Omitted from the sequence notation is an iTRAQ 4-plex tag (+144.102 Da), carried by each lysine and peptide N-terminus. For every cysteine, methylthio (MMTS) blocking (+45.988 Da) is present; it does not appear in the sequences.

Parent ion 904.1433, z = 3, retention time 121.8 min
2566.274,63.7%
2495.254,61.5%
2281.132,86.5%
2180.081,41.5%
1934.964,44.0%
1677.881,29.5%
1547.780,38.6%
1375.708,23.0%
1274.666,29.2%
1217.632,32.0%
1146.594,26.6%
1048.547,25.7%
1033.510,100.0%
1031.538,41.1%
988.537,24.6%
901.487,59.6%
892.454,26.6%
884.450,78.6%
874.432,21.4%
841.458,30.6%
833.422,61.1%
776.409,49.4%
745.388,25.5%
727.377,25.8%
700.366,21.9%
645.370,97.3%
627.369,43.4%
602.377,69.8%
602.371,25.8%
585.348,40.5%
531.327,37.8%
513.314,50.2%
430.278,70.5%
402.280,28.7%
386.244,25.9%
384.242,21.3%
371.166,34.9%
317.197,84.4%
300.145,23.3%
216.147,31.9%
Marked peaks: 602.37 is y5; 901.49 is y8; 1048.55 is y9; 1677.88 is y16; 1934.96 is y19; 2281.13 is y22; 2495.25 is y24; 216.15 is b1; 317.20 is b2; 430.28 is b3; 531.33 is b4; 645.37 is b5; 776.41 is b6; 833.42 is b7; 1033.51 is b9; 1146.59 is b10; 1274.67 is b12; 1375.71 is b13; 2180.08 is b21; 585.35 is y5-NH3; 700.37 is y6-NH3; 884.45 is y8-NH3; 1031.54 is y9-NH3; 1217.63 is y11-NH3; 745.39 is y14-H2O²⁺; 1547.78 is y15-NH3; 513.31 is b4-H2O; 627.37 is b5-H2O; 402.28 is a3
Proposed peptide: ATITNMGAELGATTSVFPSDAVTRR
Confidence: high
Also possible: nothing close
Molecular formula: C112[13C]3H192N33[15N]O39S | Calculated mass: 2709.3878 Da | Matched intensity: 79% | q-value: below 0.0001 | Residues the ladder does not order: A8-E9, G11-A12, T14-V16, P18-D20, V22-R25

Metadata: Derived from Acidithiobacillus ferrooxidans ATCC 53993. Sample details: strain: ATCC 53993; material: cells; itraq mix: control (114), adapted to 100 mM CdSO4 (115), 60 min shock in 75 mM CdSO4 (116). The protein sample was treated with trypsin for digestion. These spectra were measured on TripleTOF 5600.